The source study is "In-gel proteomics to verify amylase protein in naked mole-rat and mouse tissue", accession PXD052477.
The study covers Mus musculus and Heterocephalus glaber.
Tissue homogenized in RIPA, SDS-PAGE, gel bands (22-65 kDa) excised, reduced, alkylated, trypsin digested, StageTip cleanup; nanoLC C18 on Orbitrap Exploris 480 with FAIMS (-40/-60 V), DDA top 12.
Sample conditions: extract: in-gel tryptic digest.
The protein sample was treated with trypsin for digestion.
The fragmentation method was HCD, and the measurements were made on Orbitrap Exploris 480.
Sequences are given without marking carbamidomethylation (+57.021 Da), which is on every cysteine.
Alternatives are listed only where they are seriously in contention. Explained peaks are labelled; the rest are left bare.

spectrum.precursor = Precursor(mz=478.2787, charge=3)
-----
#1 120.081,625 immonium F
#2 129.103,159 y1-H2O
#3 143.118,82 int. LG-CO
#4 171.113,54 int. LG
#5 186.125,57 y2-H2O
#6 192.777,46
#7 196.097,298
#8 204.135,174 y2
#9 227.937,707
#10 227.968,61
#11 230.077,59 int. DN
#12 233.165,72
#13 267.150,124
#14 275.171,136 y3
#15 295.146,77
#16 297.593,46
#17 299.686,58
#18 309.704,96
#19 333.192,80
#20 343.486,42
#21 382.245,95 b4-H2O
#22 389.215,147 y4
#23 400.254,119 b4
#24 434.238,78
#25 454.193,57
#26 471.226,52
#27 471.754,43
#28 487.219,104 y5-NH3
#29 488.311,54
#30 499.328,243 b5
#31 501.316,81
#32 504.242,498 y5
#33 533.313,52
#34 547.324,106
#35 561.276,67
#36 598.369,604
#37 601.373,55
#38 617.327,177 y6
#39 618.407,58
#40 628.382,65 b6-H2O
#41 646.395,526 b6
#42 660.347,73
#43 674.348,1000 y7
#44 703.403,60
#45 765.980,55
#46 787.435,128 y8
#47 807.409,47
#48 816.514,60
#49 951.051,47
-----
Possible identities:
1. TGKLVFLGLDNAGK (0.99)
Mods: none
Molecular formula: C65H109N17O19
Protein match: small monomeric GTPase (SAR1B, G5BN16)
Residues: 25-38
Precursor neutral mass: 1431.814 Da